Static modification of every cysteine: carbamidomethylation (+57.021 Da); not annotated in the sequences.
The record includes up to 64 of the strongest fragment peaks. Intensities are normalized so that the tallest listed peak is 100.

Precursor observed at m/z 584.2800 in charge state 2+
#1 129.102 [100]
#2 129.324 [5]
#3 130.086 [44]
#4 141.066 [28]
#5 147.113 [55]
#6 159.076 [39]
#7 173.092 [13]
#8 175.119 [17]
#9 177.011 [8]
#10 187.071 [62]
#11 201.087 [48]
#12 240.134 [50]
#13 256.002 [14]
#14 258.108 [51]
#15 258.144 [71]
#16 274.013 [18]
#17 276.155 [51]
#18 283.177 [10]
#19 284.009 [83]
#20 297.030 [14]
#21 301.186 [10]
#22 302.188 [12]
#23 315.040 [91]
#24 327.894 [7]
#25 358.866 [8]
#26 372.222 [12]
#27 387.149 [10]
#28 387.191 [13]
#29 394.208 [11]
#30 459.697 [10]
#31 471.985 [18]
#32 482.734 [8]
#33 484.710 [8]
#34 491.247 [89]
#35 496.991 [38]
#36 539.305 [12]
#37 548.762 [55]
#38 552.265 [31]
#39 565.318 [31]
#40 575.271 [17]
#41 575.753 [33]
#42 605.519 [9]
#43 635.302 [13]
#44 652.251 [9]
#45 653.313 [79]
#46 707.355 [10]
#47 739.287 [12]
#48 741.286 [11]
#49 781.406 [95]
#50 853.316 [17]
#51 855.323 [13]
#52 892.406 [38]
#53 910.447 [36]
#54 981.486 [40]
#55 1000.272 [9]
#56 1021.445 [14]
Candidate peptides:
#1 ADAEKTFEEK (confidence 99%)
Mods: none
Chemical formula: C50H78N12O20
Calculated monoisotopic mass: 1166.5455 Da
Mass error: -0.1 ppm
Intensity explained: 63%
Order taken from the database: F7-E8
Ion assignments:
129.102 → y1-H2O
130.086 → y1-NH3
147.113 → y1
159.076 → a2
173.092 → AE-CO internal
187.071 → b2
201.087 → AE internal
258.108 → b3
258.144 → y2-H2O
276.155 → y2
387.149 → b4
387.191 → y3-H2O
482.734 → y8-NH3(2+)
491.247 → y8(2+)
548.762 → y9(2+)
552.265 → y4
575.271 → precursor-H2O(2+)
635.302 → y5-H2O
653.313 → y5
781.406 → y6
892.406 → b8
910.447 → y7
981.486 → y8
1021.445 → b9

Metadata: Derived from Homo sapiens. Ions fragmented via HCD.